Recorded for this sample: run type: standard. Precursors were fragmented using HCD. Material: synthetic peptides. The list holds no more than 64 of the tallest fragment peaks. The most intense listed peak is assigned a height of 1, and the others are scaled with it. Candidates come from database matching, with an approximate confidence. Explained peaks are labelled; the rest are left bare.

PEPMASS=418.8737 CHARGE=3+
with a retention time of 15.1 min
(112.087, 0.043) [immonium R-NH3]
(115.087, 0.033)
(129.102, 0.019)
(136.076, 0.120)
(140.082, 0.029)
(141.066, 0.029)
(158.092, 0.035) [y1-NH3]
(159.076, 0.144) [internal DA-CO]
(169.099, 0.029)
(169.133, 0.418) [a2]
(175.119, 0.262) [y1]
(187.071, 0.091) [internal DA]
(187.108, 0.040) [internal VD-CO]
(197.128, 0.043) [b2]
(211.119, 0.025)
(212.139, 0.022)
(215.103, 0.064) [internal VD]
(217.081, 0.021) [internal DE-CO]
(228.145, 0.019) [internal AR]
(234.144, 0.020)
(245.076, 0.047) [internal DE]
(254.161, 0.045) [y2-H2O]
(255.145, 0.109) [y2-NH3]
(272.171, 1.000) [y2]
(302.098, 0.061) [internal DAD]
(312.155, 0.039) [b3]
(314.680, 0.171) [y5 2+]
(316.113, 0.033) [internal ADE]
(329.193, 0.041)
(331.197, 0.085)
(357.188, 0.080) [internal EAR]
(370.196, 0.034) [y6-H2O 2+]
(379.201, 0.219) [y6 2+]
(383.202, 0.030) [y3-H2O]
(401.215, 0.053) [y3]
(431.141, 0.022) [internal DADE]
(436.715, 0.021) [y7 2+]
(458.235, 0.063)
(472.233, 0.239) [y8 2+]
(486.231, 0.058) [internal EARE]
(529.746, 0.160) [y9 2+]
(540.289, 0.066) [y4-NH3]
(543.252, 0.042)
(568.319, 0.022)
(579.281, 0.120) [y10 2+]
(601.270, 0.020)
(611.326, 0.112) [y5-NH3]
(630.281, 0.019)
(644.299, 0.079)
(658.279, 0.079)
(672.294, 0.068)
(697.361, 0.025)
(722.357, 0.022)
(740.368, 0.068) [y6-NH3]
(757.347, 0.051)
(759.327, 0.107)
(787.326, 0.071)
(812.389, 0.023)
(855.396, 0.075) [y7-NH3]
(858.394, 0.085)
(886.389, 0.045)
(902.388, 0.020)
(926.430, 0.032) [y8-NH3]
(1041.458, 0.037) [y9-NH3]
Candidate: PVDADEAREPR (99%)
PTMs: none
Calculated mass: 1253.6000 Da
Precursor mass error: -0.6 ppm
Cleavages seen: 9 of 10
Order not fixed by the main ion series: A7-R8